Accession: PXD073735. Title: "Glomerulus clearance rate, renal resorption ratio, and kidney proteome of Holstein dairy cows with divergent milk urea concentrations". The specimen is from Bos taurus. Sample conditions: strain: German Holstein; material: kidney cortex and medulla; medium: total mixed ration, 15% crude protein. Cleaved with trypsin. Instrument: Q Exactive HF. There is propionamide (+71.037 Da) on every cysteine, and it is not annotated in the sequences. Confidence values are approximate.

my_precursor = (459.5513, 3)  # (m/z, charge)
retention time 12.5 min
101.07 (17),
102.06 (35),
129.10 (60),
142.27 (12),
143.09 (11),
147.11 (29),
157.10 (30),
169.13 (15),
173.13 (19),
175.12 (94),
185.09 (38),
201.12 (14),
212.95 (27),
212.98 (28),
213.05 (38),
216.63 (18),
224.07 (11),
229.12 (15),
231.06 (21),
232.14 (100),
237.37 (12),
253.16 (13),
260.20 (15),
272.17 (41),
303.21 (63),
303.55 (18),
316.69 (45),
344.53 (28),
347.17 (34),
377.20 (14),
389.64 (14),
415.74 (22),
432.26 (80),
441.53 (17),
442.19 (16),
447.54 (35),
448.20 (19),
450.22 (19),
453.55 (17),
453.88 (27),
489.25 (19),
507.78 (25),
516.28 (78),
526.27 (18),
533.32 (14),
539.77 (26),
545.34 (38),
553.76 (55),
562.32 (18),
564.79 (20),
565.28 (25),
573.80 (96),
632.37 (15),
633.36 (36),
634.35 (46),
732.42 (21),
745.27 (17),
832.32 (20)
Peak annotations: 175.12: y1 +R, 303.21: y2 +K, 432.26: y3 +E, 216.63: y3++, 545.34: y4 +L, 632.37: y5 +S, 316.69: y5++, 516.28: y8++ +NRE, 344.53: y8+++, 573.80: y9++ +D, 231.06: b2 +[Formyl]-SD, 745.27: b6, 564.79: y9-H2O++, 565.28: y9-NH3++, 213.05: b2-H2O, 453.55: precursor-H2O+++, 173.13: internal SL-CO, 201.12: internal SL, 102.06: immonium E, 453.88: precursor-H2O+++ 13C
Matches:
  [Formyl]-SDDNRESLEKR | good, 85%
Modifications: formylation on the N-terminus
Formula: C53H89N19O24
Matched intensity: 45%
Order not shown by the fragments: S1-D2, N4-E6